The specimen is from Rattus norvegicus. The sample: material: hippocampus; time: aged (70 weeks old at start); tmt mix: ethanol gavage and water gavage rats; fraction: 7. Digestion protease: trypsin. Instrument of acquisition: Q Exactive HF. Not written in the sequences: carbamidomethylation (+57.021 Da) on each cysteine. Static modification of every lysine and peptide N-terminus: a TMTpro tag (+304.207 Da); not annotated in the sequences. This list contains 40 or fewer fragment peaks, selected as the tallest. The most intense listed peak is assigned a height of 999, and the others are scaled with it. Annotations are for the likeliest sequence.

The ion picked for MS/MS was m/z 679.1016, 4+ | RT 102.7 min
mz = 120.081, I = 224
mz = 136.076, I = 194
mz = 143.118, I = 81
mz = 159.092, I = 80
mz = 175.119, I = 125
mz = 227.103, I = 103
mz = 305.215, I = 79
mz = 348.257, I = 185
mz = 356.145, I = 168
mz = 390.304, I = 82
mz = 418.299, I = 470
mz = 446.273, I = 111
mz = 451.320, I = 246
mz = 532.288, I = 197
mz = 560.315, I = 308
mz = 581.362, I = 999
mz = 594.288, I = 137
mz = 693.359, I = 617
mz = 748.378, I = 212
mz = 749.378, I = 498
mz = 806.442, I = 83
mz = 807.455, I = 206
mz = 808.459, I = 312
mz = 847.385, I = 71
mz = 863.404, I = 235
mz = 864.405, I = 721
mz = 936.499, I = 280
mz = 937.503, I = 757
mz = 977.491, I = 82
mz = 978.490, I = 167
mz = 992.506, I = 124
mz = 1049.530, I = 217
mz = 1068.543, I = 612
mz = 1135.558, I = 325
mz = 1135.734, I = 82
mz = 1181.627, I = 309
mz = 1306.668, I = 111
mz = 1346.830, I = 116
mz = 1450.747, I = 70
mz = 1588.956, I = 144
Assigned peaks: b2 at 581.36 | b1 at 418.30 | y5 at 560.32 | b5 at 936.50 | y8 at 863.40 | b6-H2O at 1049.53 | y7 at 748.38 | b4 at 807.46 | Y immonium at 136.08 | int(PEE) at 356.15 | y1 at 175.12 | y4 at 446.27 | a1 at 390.30 | intact tag at 305.22
Candidate: IYPEEMIQTGISAIDGMNSIAR (confidence 0.90)
Mods: only the fixed ones; Bond coverage: 9 of 21; Source protein: V-type proton ATPase subunit B, brain isoform (Atp6v1b2, P62815); Taxon: Rattus norvegicus; Residues the ladder does not order: P3-E4, M6-I14, G16-M17, S19-A21